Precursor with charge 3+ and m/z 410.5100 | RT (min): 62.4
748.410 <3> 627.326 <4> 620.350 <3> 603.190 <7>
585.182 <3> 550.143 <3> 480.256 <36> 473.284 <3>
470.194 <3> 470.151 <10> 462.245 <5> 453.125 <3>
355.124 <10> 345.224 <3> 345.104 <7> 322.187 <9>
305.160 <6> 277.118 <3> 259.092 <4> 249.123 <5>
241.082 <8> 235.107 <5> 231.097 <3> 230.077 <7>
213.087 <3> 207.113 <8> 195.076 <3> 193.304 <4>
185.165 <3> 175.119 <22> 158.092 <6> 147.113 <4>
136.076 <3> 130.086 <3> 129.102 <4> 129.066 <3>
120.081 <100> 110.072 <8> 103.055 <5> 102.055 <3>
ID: EENDDFASFR
Est. probability: 90%
Chemical formula: C52H72N14O21
Error: +6.9 ppm
Intensity explained: 79%
Cleavages seen: 5 of 9
Protein match: Histidine-rich glycoprotein (HRG, P04196)
Species: Homo sapiens
Measured neutral mass: 1228.508 Da
Residues whose order the peaks leave open: N3-D5, A7-S8
Fragment matches: 102.055 a(1), 120.081 imm(F), 158.092 y(1)-NH3, 175.119 y(1), 207.113 int. SF-CO, 230.077 int. ND, 231.097 a(2), 235.107 int. SF, 241.082 b(2)-H2O, 259.092 b(2), 305.160 y(2)-NH3, 322.187 y(2), 345.104 int. NDD, 355.124 b(3)-H2O, 462.245 y(4)-H2O, 470.151 b(4)-H2O, 480.256 y(4), 585.182 b(5)-H2O, 603.190 b(5), 627.326 y(5)

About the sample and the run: The origin of the sample is Homo sapiens. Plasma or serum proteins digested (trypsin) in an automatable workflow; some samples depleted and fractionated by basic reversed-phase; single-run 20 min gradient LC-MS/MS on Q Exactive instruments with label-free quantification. The sample: extract: depleted plasma, basic reversed-phase peptide fraction; fraction: 2. The enzyme used for digestion was trypsin. These are HCD spectra.